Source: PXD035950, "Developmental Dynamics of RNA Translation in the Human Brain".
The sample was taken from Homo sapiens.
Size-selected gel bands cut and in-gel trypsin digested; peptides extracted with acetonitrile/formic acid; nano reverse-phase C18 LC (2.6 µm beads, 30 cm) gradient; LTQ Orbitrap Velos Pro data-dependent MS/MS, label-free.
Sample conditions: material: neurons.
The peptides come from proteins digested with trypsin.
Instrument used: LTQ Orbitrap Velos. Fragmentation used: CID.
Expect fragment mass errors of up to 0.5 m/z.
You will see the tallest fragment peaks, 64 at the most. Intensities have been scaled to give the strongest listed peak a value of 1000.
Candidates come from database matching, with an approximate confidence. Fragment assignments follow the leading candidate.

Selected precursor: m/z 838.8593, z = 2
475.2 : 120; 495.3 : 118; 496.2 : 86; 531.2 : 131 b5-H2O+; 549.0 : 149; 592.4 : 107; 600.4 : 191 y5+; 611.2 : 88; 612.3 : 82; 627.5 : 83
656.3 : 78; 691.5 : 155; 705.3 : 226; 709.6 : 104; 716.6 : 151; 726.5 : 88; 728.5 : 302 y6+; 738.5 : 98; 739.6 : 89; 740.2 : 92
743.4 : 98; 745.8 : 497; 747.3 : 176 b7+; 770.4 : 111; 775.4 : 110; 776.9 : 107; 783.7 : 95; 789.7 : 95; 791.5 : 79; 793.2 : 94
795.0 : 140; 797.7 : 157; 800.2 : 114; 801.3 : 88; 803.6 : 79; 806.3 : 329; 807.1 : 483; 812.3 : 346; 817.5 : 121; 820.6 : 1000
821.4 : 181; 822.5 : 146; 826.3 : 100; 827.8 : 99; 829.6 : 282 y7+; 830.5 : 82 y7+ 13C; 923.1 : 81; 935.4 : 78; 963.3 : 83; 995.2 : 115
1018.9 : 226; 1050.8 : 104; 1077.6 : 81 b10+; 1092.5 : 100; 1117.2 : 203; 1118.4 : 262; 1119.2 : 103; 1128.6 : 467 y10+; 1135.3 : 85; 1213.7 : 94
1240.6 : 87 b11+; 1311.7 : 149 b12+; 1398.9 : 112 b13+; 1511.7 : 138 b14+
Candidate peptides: {"STMDNPTTTQYASLM(+15.99)": "99%"}
Mods: oxidation on M15
Chemical formula: C68H109N17O28S2
Monoisotopic mass: 1675.7069 Da
Precursor mass error: -1.7 ppm
Bond coverage: 9 of 14
From protein: Dynein light chain roadblock-type 1 (DYNLRB1, Q9NP97)
Position in protein: 32-46
Organism: Homo sapiens
Stretches of unproven order: S1-N5, P6-T7